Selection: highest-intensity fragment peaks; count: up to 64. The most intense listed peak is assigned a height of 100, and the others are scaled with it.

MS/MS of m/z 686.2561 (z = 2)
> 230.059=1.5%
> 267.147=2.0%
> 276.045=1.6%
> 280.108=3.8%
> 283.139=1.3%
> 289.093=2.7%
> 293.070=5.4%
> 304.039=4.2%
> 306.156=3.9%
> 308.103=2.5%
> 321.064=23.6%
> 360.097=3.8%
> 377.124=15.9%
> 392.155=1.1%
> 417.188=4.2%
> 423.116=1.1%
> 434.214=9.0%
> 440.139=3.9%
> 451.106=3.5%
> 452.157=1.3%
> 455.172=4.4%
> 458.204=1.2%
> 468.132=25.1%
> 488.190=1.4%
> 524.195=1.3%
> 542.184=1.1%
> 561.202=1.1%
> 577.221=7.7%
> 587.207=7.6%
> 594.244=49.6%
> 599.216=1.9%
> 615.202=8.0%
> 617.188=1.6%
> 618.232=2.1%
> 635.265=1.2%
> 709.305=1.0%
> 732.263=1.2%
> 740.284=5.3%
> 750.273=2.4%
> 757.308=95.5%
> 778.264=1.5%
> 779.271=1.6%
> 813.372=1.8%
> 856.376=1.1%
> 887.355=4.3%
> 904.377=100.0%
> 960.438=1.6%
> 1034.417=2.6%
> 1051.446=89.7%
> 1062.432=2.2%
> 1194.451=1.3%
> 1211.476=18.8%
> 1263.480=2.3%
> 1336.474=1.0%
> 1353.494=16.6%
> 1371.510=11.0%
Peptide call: C[+57.0215]C[+57.0215]FFYC[+57.0215]QMR
Assignment confidence: high, 99%
Calculated mass: 1370.5028 Da
Mass error: -3.8 ppm
Explained intensity: 87%
Bonds covered: 7 of 8
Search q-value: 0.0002
Residues whose order the peaks leave open: M8-R9
Explained peaks: C[+57.0215]F-28 internal 280.108, C[+57.0215]Q internal 289.093, a2 293.070, y2 306.156, C[+57.0215]F internal 308.103, b2 321.064, y3-17 417.188, y3 434.214, a3 440.139, YC[+57.0215]Q internal 452.157, C[+57.0215]FF internal 455.172, FFY internal 458.204, b3 468.132, y4-17 577.221, a4 587.207, y4 594.244, b4 615.202, C[+57.0215]FFY internal 618.232, y5-17 740.284, a5 750.273, y5 757.308, b5 778.264, y6-17 887.355, y6 904.377, y7-17 1034.417, y7 1051.446, y8-17 1194.451, y8 1211.476, prec 1371.510

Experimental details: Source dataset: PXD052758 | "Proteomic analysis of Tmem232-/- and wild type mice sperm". The sample was taken from Mus musculus. Conditions of this sample: material: sperm from caudal epididymis; time: 8 weeks old; multiplexed genotypes: Tmem232 knockout and wild type. The digest was prepared with trypsin. The instrument in this experiment was timsTOF Pro. Charge deconvolution was applied to those fragments whose charge was readable.